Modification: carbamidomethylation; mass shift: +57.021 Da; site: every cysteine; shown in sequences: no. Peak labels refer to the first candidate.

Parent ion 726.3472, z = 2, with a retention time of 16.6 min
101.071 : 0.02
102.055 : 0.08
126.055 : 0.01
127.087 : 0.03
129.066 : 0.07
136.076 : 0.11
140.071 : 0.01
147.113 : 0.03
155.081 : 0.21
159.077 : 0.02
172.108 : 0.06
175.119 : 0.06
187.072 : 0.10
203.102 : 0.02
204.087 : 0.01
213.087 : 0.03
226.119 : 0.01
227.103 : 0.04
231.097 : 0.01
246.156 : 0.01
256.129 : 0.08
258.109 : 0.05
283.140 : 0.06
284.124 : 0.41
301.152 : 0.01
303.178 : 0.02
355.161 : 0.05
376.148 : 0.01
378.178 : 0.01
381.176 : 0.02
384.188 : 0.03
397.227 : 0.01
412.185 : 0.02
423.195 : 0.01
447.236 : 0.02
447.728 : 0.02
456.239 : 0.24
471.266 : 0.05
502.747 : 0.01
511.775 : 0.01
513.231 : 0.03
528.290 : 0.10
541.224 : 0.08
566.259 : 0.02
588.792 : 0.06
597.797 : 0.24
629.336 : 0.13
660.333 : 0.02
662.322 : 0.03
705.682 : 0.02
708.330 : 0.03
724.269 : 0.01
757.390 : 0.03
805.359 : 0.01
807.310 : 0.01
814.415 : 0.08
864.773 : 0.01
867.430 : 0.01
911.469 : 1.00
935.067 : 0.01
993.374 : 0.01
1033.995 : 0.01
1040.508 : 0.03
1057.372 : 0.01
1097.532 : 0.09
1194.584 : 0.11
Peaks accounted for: 175.119: y1 | 246.156: y2 | 303.178: y3 | 471.266: y5 | 528.290: y6 | 629.336: y7 | 757.390: y8 | 814.415: y9 | 911.469: y10 | 456.239: y10++ | 1040.508: y11 | 1097.532: y12 | 1194.584: y13 | 597.797: y13++ | 662.322: y14++ | 129.066: b2 | 258.109: b3 | 355.161: b4 | 412.185: b5 | 541.224: b6 | 447.236: y10-H2O++ | 447.728: y10-NH3++ | 588.792: y13-H2O++ | 101.071: a2 | 384.188: a5 | 513.231: a6 | 127.087: int PG-CO | 155.081: int PG | 159.077: int TG | 187.072: int GE | 226.119: int GPA | 227.103: int EP | 256.129: int TGP | 283.140: int PGQ | 284.124: int GEP | 381.176: int PGEP | 566.259: int PGEPGQ | 102.055: Imm-E
Sequence: AGEPGEPGQTGPAGAR
Match confidence: near certain
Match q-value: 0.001; From protein: Collagen alpha-2(I) chain (COL1A2, O46392); Species: Canis lupus; Observed mass: 1450.680 Da; Peptide ends: one end was not made by the enzyme; Stretches of unproven order: A1-G2, P12-A13

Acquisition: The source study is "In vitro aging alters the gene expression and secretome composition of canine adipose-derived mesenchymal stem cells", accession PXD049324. Material from Canis lupus familiaris was analysed. Recorded for this sample: strain: adipose-derived mesenchymal stem cells; material: secretome (conditioned culture medium); health: healthy donor; medium: serum-free DMEM low glucose, 48 h; extract: TCA/deoxycholate protein precipitation, trypsin digest. Digestion was done with trypsin. Acquisition instrument: Q Exactive Plus.